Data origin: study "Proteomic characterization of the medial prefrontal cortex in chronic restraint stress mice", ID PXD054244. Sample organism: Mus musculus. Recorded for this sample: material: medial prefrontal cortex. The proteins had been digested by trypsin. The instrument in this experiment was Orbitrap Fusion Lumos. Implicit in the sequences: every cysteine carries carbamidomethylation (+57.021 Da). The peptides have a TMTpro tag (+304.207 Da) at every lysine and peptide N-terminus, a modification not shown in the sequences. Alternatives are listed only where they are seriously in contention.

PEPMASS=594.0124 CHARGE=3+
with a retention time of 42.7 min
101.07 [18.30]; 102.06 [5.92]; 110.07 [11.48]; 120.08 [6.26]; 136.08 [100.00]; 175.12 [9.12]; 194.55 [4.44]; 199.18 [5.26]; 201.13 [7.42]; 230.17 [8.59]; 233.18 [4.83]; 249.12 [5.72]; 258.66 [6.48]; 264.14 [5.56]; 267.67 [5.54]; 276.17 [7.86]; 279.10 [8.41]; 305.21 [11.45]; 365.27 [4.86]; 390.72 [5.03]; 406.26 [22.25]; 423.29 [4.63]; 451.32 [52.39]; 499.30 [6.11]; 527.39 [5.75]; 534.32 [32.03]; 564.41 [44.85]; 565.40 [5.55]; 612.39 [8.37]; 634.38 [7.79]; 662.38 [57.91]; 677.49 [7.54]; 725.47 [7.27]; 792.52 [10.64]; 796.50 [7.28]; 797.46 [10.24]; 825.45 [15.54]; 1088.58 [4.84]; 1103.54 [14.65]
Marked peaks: [(101.07, "imm. Q"), (136.08, "imm. Y"), (305.21, "intact tag"), (406.26, "b1"), (451.32, "y1"), (534.32, "b2"), (564.41, "y2"), (634.38, "a3"), (662.38, "b3"), (677.49, "y3"), (792.52, "y4"), (825.45, "b4"), (1103.54, "b6")]
Leading candidate: TQQYYDILK 99%
Modifications: only the fixed ones
Chemical formula: C70[13C]14H132N14[15N]4O23
Monoisotopic mass: 1779.0064 Da
Error: +5.0 ppm
Share of listed intensity explained: 70%
Cleavages seen: 8 of 8
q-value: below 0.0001
Protein: Medium-chain acyl-CoA ligase ACSF2, mitochondrial (Acsf2, Q8VCW8)
Position in protein: 183-191